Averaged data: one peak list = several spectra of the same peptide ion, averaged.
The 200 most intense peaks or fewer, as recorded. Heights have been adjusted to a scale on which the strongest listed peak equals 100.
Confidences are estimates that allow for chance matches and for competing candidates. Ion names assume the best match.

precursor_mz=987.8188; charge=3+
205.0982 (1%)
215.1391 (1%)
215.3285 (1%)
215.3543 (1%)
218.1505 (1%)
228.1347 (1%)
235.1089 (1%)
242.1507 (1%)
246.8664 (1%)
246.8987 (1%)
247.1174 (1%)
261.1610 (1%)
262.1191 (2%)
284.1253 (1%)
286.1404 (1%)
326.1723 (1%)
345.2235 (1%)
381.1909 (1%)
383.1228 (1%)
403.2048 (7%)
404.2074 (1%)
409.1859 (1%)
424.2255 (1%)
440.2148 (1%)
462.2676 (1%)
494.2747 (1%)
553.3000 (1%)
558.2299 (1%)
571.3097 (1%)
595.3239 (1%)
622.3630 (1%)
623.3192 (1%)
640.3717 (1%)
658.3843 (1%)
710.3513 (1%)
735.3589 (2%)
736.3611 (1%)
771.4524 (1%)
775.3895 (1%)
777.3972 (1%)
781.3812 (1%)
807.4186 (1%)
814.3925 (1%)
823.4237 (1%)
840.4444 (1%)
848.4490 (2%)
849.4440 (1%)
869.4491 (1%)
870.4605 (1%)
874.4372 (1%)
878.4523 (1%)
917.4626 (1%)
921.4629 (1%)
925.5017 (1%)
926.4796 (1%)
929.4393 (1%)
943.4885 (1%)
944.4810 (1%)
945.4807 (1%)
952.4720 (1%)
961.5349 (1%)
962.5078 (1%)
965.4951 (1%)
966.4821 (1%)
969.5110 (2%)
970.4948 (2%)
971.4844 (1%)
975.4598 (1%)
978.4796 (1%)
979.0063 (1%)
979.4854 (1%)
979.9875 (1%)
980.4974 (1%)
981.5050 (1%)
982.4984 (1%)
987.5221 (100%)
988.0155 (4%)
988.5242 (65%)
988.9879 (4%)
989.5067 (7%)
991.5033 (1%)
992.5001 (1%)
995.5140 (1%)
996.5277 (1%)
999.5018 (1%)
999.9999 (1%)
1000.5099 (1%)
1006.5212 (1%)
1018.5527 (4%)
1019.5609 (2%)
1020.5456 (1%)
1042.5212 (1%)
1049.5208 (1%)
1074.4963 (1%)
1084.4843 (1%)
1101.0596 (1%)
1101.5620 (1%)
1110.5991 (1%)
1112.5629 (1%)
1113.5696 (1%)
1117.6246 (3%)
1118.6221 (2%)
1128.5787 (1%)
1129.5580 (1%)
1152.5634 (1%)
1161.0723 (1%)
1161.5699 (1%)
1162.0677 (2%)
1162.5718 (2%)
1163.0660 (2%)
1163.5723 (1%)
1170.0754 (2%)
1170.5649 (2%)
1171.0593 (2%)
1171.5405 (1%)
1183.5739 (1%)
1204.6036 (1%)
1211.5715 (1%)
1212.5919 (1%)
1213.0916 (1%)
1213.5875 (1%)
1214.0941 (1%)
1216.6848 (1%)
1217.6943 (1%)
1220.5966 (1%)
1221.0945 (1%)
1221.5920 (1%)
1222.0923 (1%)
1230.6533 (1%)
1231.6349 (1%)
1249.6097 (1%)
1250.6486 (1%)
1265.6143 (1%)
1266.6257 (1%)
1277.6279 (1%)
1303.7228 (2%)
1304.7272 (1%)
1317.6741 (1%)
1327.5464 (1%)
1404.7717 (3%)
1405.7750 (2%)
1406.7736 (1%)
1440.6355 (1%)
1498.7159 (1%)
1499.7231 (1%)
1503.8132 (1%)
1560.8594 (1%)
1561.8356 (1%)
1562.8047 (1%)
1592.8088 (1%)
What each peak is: {"807.4186": "y7", "878.4523": "y8 +A", "965.4951": "y9 +S", "1112.5629": "y10 +F", "1265.6143": "y11 +H[Oxidation]", "999.5018": "y18++", "1170.0754": "y21++ +PED", "1220.5966": "y22++ +T", "205.0982": "b2 +GF", "262.1191": "b3 +G", "409.1859": "b4 +F", "623.3192": "b6 +IT", "1042.5212": "b19++", "1592.8088": "y14-H2O", "962.5078": "y17-NH3++", "1161.0723": "y21-H2O++", "1211.5715": "y22-H2O++", "381.1909": "a4", "595.3239": "a6", "999.9999": "y18++ iso1", "1000.5099": "y18++ iso2", "1113.5696": "y10 iso1", "1161.5699": "y21-H2O++ iso1", "1162.0677": "y21-H2O++ iso2", "1162.5718": "y21-H2O++ iso3", "1170.5649": "y21++ iso1", "1171.0593": "y21++ iso2", "1221.0945": "y22++ iso1", "1221.5920": "y22++ iso2", "1222.0923": "y22++ iso3", "1266.6257": "y11 iso1"}
Sequence: GFGFITPEDGSKDVFVH[Oxidation]FSAIQTNGFK
Confidence in the match: 65%
Lower-ranked matches: GFGFITP[Oxidation]EDGSKDVFVHFSAIQTNGFK (25%)
Source protein: Cold shock-like protein CspE (cspE, P0A972); Protein positions: 16-42; Taxon: Escherichia coli

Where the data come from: The sample originates from Escherichia coli. Fragmentation by HCD.